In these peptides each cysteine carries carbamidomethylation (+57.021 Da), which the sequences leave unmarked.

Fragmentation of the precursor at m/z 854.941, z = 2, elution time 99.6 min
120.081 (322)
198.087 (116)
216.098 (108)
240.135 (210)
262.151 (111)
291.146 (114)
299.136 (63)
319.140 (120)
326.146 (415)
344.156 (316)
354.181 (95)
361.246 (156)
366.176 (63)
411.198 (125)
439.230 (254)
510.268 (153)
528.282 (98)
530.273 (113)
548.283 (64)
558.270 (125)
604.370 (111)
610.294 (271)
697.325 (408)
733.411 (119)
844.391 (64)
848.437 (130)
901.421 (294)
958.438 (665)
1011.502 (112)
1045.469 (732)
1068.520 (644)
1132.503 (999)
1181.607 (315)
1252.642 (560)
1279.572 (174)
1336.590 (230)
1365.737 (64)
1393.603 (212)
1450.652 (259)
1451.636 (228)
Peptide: GANTIAIGYDEGSVTLK
Match confidence: secure, 99%
Calculated mass: 1707.8679 Da
Share of listed intensity explained: 35%
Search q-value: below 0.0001
Protein: Probable coatomer subunit beta' (copb-2, Q20168)
Protein's organism: Caenorhabditis elegans
Measured neutral mass: 1707.867 Da
Stretches of unproven order: G1-T4, G12-V14, T15-K17
What each peak is: 326.146 -> b4-H2O | 344.156 -> b4 | 361.246 -> y3 | 439.230 -> b5-H2O | 510.268 -> b6-H2O | 528.282 -> b6 | 604.370 -> y6 | 733.411 -> y7 | 848.437 -> y8 | 1011.502 -> y9 | 1068.520 -> y10 | 1181.607 -> y11 | 1252.642 -> y12 | 1365.737 -> y13
Likely co-fragmented peptide: GSLGGGFSSGGFSGGSFSR, 2+, precursor 854.39. Ions: 262.151 -> y2 | 610.294 -> y6 | 697.325 -> y7 | 844.391 -> y8 | 901.421 -> y9 | 958.438 -> y10 | 1045.469 -> y11 | 1132.503 -> y12 | 1279.572 -> y13 | 1336.590 -> y14

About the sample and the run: The analysed material came from Caenorhabditis elegans. Experimental condition: material: whole animals, neuronal proteins labelled by TurboID; genotype: pan-neuronal pkc-1(A160E) gain of function; pan-neuronal TurboID; time: young adult; extract: streptavidin-enriched proteins, total peptides. Protease: trypsin. The peptide ions were fragmented by HCD; the mass spectrometer was Q Exactive HF.